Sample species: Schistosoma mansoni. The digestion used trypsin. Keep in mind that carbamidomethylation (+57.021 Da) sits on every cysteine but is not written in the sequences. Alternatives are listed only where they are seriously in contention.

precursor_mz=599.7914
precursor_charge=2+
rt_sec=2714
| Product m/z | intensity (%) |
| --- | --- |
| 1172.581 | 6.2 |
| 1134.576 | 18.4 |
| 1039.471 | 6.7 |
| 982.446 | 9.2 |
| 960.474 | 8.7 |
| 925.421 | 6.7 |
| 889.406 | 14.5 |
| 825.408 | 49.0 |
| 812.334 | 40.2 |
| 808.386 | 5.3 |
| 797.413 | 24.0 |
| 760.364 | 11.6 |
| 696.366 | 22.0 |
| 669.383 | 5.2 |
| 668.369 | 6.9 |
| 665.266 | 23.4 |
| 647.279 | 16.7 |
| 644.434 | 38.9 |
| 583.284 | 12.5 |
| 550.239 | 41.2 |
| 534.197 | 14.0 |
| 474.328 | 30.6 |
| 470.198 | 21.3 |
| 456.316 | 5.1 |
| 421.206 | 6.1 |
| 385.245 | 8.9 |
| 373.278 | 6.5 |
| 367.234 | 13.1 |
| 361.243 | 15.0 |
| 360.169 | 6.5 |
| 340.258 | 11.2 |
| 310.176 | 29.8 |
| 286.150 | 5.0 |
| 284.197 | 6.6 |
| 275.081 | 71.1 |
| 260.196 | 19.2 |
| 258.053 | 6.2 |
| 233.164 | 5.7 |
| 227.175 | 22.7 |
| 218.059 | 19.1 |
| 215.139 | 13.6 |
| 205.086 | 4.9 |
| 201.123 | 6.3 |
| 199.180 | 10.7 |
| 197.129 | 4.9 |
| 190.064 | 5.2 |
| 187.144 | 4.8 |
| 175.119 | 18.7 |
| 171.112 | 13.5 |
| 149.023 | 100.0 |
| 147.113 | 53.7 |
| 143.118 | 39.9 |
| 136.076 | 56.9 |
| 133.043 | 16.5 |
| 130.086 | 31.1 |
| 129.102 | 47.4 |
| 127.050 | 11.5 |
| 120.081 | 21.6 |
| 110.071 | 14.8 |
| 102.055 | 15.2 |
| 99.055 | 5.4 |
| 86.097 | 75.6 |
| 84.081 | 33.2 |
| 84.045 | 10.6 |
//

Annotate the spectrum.
y_1 +K (147.113); y_2 +Y (310.176); b_4 (534.197); b_5 +L (647.279); b_6 +L (760.364); b_7 +E (889.406); y_1-H2O (129.102); y_1-NH3 (130.086); y_3-H2O (421.206); b_4-CH4SO (470.198); b_5-CH4SO (583.284); b_6-CH4SO (696.366); b_7-CH4SO (825.408); E-H2O immonium (84.045); K-NH3 immonium (84.081); L/I immonium (86.097); E immonium (102.055); Y immonium (136.076)

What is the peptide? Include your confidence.
RM[Oxidation]DDLLEYK (99%)
Apparently also in the isolation window: CGGLFDSCQR/2 at m/z 600.25, with y_1 (175.119); b_2 (218.059); b_3 (275.081); y_4 (550.239); y_5 (665.266); y_6 (812.334); y_7 (925.421)